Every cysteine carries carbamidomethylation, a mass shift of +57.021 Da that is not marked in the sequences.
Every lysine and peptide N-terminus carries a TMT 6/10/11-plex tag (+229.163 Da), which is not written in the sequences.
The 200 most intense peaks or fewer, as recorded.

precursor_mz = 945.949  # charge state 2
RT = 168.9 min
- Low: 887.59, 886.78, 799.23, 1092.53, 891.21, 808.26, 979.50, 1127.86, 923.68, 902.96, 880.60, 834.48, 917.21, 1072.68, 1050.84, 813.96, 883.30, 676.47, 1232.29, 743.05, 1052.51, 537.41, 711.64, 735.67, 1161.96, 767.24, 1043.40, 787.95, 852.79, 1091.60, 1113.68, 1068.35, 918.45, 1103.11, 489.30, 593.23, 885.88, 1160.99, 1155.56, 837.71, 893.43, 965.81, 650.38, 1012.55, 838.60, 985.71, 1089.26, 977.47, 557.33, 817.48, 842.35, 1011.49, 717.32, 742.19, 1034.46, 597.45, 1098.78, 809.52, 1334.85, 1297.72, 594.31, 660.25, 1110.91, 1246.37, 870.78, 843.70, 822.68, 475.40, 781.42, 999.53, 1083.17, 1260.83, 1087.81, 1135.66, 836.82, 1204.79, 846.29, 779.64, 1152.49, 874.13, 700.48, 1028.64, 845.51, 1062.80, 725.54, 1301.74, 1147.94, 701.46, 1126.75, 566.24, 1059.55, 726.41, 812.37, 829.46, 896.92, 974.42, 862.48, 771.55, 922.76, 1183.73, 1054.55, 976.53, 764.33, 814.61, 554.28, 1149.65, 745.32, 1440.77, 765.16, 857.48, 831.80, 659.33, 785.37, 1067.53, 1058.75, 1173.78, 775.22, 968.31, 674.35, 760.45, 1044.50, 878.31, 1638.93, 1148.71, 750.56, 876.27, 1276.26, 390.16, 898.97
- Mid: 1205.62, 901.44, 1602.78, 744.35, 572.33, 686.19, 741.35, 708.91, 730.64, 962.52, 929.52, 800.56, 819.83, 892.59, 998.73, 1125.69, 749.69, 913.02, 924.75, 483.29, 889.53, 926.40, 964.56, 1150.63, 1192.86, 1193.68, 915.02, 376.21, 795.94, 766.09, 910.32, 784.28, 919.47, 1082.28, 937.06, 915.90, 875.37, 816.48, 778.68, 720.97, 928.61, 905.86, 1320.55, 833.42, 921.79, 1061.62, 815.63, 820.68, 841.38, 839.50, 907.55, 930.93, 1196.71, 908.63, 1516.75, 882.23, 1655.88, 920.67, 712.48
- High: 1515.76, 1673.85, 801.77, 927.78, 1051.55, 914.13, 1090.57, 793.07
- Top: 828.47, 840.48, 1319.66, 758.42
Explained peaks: 376.21 = y4, 572.33 = y6 +PV, 964.56 = y9 +YDN, 1051.55 = y10 +S, 1150.63 = y11 +V, 1297.72 = y12 +F, 390.16 = b1 +C, 537.41 = b2 +F, 741.35 = b4 +GF, 840.48 = b5 +V, 1090.57 = b7 +SY, 1205.62 = b8 +D, 1319.66 = b9 +N, 1515.76 = b11 +PV, 1602.78 = b12 +S, 1673.85 = b13 +A, 1034.46 = y10-NH3, 742.19 = b4 M+1, 841.38 = b5 M+1, 1052.51 = y10 M+1, 1091.60 = b7 M+1, 1320.55 = b9 M+1, 1516.75 = b11 M+1
Likeliest peptide: CFGFVSYDNPVSAQA (0.99)
Modifications: only the fixed ones
Formula: C82[13C]4H124N19[15N]O26S
Calculated mass: 1889.8821 Da
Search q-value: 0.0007
Measured neutral mass: 1889.883 Da
Peptide ends: one end was not made by the enzyme

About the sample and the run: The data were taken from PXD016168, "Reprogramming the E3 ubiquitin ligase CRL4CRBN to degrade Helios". Species of origin: Homo sapiens. Experimental condition: run type: fraction series; strain: Jurkat; material: cells; health: T-cell acute lymphoblastic leukemia cell line; time: 4 hours; tmt channels: vehicle (DMSO) x3, ALV1 1 µM, ALV2 1 µM; fraction: 15. The proteins were cleaved with trypsin. The spectra come from Orbitrap Fusion Lumos, and fragmentation was by CID. Expect fragment mass errors of up to 0.5 m/z.